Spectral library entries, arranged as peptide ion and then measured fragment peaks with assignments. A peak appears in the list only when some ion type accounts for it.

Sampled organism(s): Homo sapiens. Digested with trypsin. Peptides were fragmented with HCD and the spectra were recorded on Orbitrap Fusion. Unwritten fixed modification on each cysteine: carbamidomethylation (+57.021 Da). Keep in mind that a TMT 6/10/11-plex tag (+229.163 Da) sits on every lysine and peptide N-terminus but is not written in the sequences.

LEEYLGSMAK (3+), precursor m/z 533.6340
1021.540=19 [b7]
1003.530=20 [b7-H2O]
993.546=4 [a7]
934.508=22 [b6]
877.487=18 [b5]
849.492=4 [a5]
835.491=2 [y6]
817.476=2 [y6-H2O]
764.402=99 [b4]
746.391=4 [b4-H2O]
736.409=13 [a4]
722.407=42 [y5]
704.396=12 [y5-H2O]
665.385=14 [y4]
601.339=61 [b3]
578.353=23 [y3]
573.345=6 [a3]
472.296=7 [b2]
447.312=100 [y2]
376.275=53 [y1]
352.702=3 [y5-H2O++]
343.254=6 [b1]
315.259=2 [a1]
289.679=4 [y3++]
230.170=13 [tag ion]
219.079=3 [SM internal]
191.085=5 [SM-CO internal]
145.060=2 [GS internal]
136.076=27 [Imm-Y]
104.053=17 [Imm-M]
Estimated probability: 0.99

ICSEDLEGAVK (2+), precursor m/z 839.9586
1336.661=52 [y10]
1319.643=5 [y10-NH3]
1318.646=3 [y10-H2O]
1303.642=33 [b10]
1204.570=46 [b9]
1176.632=22 [y9]
1133.533=23 [b8]
1089.600=7 [y8]
1076.512=47 [b7]
1048.520=6 [a7]
960.556=19 [y7]
947.471=26 [b6]
845.529=58 [y6]
834.387=100 [b5]
830.952=28 [precursor-H2O++]
732.446=22 [y5]
719.360=20 [b4]
691.363=8 [a4]
603.403=55 [y4]
590.316=9 [b3]
562.322=4 [a3]
546.382=14 [y3]
503.285=23 [b2]
492.139=3 [CSED internal]
475.344=20 [y2]
475.291=5 [a2]
376.275=71 [y1]
343.254=46 [b1]
315.259=32 [a1]
230.170=86 [tag ion]
Estimated probability: 0.99

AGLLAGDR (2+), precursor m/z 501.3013
827.485=66 [b7]
712.455=15 [b6]
701.394=31 [y7]
655.434=33 [b5]
644.373=5 [y6]
627.440=4 [a5]
584.397=56 [b4]
556.401=7 [a4]
531.288=9 [y5]
514.261=3 [y5-NH3]
492.295=13 [precursor-H2O++]
471.312=44 [b3]
443.317=11 [a3]
418.204=8 [y4]
401.177=11 [y4-NH3]
358.229=11 [b2]
347.166=4 [y3]
330.140=16 [y3-NH3]
301.207=14 [b1]
273.212=11 [a1]
273.119=12 [y2-NH3]
244.093=3 [AGD internal]
230.170=37 [tag ion]
175.119=100 [y1]
158.092=17 [y1-NH3]
157.108=3 [y1-H2O]
112.087=7 [Imm-R-NH3]
Estimated probability: 0.99